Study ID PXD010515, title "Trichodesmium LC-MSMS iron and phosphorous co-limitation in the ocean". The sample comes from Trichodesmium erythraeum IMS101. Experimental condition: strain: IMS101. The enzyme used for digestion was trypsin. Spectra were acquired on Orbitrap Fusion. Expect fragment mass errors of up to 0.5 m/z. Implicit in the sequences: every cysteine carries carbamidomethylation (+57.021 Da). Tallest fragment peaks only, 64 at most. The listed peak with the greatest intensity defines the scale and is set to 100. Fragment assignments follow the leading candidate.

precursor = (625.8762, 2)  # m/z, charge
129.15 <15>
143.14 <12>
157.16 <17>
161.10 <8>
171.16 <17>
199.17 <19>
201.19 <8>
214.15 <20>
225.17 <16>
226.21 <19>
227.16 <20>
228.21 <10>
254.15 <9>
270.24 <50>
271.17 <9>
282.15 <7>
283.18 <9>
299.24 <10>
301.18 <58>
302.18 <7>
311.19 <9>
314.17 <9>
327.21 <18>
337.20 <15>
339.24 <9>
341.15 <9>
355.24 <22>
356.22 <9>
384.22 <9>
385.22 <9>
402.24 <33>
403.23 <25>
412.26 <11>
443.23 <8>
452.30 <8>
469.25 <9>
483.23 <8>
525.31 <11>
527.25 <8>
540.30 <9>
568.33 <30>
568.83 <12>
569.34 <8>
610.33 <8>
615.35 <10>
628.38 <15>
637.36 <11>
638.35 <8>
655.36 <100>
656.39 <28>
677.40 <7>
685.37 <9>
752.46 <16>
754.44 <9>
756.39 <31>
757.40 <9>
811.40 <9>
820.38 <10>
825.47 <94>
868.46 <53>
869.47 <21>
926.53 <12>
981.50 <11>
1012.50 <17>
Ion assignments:
301.18 → y3
402.24 → y4
655.36 → y7
754.44 → y8
811.40 → y9
868.46 → y10
981.50 → y11
157.16 → b2
270.24 → b3
283.18 → y3-H2O
384.22 → y4-H2O
385.22 → y4-NH3
483.23 → y5-H2O
540.30 → y6-H2O
637.36 → y7-H2O
355.24 → a4
412.26 → a5
469.25 → a6
129.15 → a2 or y1-H2O
656.39 → y7 isotope
869.47 → y10 isotope
Call: GVLLGGVPGVTPGK
Est. probability: 99%
Alternatives: none found
PTMs: none | Theoretical neutral mass: 1249.7394 Da | Share of listed intensity explained: 45% | Bonds covered: 8 of 13 | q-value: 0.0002 | Source protein: Alanine dehydrogenase (Tery_3174, Q10ZM3) | Residues whose order the peaks leave open: G1-V2, P8-V10, P12-K14